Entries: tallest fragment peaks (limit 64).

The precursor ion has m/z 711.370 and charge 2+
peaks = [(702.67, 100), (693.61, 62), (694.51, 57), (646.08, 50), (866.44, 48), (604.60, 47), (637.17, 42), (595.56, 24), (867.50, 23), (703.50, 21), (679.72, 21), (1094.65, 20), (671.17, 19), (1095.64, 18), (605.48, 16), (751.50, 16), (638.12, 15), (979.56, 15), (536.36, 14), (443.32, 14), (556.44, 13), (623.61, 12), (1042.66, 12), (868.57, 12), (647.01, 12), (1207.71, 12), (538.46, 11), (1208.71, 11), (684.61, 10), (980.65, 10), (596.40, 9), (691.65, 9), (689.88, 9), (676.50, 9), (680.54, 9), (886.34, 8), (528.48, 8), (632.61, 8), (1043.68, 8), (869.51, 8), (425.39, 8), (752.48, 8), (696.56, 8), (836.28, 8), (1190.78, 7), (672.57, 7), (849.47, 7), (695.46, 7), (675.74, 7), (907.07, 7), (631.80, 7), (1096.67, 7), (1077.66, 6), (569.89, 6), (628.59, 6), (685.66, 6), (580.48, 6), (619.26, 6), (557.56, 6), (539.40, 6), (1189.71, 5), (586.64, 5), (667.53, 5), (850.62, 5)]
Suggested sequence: TLLDIDNTRM(ox)TL (confidence 99%)
Mods: oxidation on M10
Theoretical neutral mass: 1420.7232 Da
Intensity explained: 49%
Bond coverage: 8 of 11
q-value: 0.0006
Protein's organism: Homo sapiens
Peptide ends: one end was not made by the enzyme
Stretches of unproven order: T1-L2, N7-T8, M10-T11
Peak assignments:
536.36: y4
751.50: y6 +NT
866.44: y7 +D
979.56: y8 +I
1094.65: y9 +D
1207.71: y10 +L
604.60: y10++
443.32: b4
556.44: b5 +I
1042.66: b9
646.08: b11++ +M(ox)T
849.47: y7-NH3
1077.66: y9-NH3
425.39: b4-H2O
538.46: b5-H2O
528.48: a5
595.56: b10++ or y10-H2O++
702.67: precursor-H2O++
557.56: b5 isotope
752.48: y6 isotope
867.50: y7 isotope
980.65: y8 isotope
1043.68: b9 isotope
1208.71: y10 isotope

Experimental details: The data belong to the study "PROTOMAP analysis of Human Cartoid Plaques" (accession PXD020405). organism=Homo sapiens. The sample was digested using trypsin. Fragmented by CID. Fragment tolerance: 0.5 m/z.